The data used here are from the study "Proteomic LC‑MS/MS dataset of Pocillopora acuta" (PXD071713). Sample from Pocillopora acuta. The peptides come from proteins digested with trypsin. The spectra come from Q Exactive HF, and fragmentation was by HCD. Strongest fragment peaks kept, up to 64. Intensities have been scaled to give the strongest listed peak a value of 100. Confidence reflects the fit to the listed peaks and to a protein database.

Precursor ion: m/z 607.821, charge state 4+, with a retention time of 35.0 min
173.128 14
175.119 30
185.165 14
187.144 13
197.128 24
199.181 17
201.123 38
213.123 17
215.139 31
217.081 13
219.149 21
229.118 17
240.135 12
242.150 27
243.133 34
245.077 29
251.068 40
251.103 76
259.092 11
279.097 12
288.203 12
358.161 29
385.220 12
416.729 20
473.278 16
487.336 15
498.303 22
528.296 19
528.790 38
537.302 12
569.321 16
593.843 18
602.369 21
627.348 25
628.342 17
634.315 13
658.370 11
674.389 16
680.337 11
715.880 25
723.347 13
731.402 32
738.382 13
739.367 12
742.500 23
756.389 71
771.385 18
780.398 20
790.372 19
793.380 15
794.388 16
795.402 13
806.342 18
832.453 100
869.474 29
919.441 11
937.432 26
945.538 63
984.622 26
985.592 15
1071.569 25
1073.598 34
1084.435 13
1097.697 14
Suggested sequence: KQQIEELEDELQITEDAKLR
Confidence: 0.99
Chemical formula: C103H174N28O39; Calculated mass: 2427.2493 Da; Backbone bonds with an ion: 16 of 19; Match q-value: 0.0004; Measured neutral mass: 2427.255 Da; Order not shown by the fragments: K1-Q3, A17-K18
Labelled peaks: y7 at 832.453, b6 at 756.389, y8 at 945.538, y9-NH3^2 at 528.790, y9 at 1073.598, internal IE at 243.133, y6 at 731.402, internal IT at 215.139, y1 at 175.119, internal ED at 245.077, internal LED at 358.161, b7 at 869.474, internal QI at 242.150, y12^2 at 715.880, b5 at 627.348, internal IT-H2O at 197.128, b4 at 498.303, y5 at 602.369, y13^2 at 780.398, y7^2 at 416.729, y9-H2O^2 at 528.296, y10^2 at 593.843, y8^2 at 473.278, y4 at 487.336, internal ED-CO at 217.081, b6-H2O at 738.382, internal IT-CO at 187.144, b6-NH3 at 739.367, y2 at 288.203, y9^2 at 537.302, b2-NH3 at 240.135, b3 at 385.220, internal EE at 259.092, y11^2 at 658.370